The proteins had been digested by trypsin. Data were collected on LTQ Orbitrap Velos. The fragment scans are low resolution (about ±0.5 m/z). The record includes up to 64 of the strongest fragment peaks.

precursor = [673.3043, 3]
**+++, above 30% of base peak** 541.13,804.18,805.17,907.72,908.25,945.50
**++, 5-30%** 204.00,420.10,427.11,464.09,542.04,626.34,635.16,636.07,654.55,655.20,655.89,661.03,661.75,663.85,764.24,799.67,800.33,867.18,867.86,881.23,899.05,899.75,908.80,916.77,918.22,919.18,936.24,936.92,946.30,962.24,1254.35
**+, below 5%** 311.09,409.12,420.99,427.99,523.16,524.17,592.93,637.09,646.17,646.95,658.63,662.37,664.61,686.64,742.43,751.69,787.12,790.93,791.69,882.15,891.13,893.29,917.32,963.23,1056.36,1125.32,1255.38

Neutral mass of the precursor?
Using (m/z − 1.00728) × 3, the mass is 2016.891 Da.

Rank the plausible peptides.
KGVCEETSGAYEKTDTDGK
P(correct): 0.99

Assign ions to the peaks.
204.00: y2, 420.10: y4, 764.24: y7, 893.29: y8, 1056.36: y9, 592.93: y11++, 686.64: y13++, 867.86: y16++, 916.77: y17++, 945.50: y18++, 646.17: b6, 891.13: b9, 962.24: b10, 1125.32: b11, 1254.35: b12, 799.67: b15++, 907.72: b17++, 899.05: b17-H2O++, 636.07: y6 or y12++, 936.24: b18++ or y18-H2O++, 420.99: y4 iso1, 963.23: b10 iso1, 1255.38: b12 iso1